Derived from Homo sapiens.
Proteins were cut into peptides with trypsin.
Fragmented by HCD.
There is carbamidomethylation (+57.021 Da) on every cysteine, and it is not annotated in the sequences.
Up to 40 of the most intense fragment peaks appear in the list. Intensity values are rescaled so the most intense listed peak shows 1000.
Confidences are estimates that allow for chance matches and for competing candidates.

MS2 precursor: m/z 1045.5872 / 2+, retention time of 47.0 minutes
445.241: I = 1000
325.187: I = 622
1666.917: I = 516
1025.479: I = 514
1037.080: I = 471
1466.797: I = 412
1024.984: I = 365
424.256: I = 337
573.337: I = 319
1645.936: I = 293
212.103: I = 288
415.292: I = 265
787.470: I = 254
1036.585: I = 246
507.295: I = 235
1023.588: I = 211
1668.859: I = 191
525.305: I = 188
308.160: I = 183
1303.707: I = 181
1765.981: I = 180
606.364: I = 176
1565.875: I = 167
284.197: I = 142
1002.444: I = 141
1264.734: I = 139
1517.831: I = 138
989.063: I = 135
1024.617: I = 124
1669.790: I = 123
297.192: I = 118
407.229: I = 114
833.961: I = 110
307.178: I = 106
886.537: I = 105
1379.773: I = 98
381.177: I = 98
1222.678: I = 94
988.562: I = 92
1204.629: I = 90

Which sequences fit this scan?
NPLVTVSDLQHVTLKPNSK 0.99

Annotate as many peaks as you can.
y4	445.241
y5	573.337
y7	787.470
y8	886.537
y9	1023.588
y11	1264.734
y12	1379.773
y13	1466.797
y14	1565.875
y15	1666.917
y15++	833.961
y16	1765.981
y18++	988.562
b2	212.103
b3	325.187
b4	424.256
b5	525.305
b11	1204.629
b12	1303.707
b14	1517.831
b15	1645.936
b3-H2O	307.178
b3-NH3	308.160
b4-NH3	407.229
b5-H2O	507.295
b6-H2O	606.364
a3	297.192
p-H2O++	1036.585
p-NH3++	1037.080
y18++ isotope	989.063

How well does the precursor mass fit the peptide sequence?
The deviation from the calculated m/z of 1045.5839 is +3.2 ppm.

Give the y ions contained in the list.
y4, y5, y7, y8, y9, y11, y12, y13, y14, y15, y16 and y18.

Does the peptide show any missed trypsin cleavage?
No site was missed.

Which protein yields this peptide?
Proline-rich protein 11 (PRR11, Q96HE9), residues 257 to 275.